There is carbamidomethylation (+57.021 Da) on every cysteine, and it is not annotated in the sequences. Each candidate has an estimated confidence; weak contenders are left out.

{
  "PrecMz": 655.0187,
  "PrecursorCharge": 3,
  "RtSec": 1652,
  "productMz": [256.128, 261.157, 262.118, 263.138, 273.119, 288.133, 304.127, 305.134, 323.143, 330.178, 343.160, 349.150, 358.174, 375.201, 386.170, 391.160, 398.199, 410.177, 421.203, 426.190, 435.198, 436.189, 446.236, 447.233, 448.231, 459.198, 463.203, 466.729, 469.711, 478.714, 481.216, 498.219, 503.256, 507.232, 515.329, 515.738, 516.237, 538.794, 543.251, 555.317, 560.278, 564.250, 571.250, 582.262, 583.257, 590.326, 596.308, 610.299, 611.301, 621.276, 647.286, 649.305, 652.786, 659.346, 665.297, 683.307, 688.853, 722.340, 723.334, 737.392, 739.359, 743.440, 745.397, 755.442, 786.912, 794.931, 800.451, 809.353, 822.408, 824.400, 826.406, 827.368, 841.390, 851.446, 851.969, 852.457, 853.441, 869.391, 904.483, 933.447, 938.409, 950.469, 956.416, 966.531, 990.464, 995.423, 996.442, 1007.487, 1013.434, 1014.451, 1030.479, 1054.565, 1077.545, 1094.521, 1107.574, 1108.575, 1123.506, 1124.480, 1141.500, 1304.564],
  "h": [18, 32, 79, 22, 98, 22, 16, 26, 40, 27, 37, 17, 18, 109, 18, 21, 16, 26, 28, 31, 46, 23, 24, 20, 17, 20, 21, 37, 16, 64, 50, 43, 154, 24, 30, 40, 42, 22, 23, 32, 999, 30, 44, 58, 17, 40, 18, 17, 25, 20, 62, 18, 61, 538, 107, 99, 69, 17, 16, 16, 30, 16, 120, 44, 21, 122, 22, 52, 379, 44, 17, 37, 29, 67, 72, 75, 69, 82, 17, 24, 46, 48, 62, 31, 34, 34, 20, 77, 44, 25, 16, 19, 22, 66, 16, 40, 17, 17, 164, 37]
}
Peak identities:
515.329 → y5
743.440 → y7
1054.565 → y10
596.308 → y11 2+
688.853 → y13 2+
745.397 → y14 2+
794.931 → y15 2+
262.118 → b2
375.201 → b3
358.174 → b3-NH3
Ranked matches:
  NFLVIANHSSHLDAGLVR	probable, 90%
Chemical formula: C87H139N27O25 | Error: -4.7 ppm | Bond coverage: 8 of 17 | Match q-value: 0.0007 | Observed mass: 1962.034 Da | Order not fixed by the main ion series: N1-F2, A6-N7, S9-H11, L12-D13, A14-R18
Another precursor seems to contribute: NAHSATTWSGQYVGGAEAR (3+), giving b4 410.177, y4 446.236, b5 481.216, y5 503.256, y6 560.278, b6 582.262, y7 659.346, b7 683.307, y8 822.408, b8 869.391, y9 950.469, b9 956.416, y10 1007.487, y11 1094.521, b11 1141.500, b12 1304.564

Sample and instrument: The sample material stems from Myxococcus xanthus. Experimental condition: material: cells; treatment: biotin 100 µM and cephalexin 35 µg/ml; time: 4 h; medium: 1% CTT liquid medium; extract: streptavidin enrichment of biotinylated proteins, on-bead tryptic digest. enzyme=trypsin. Which instrument and fragmentation? Orbitrap Exploris 480 and HCD.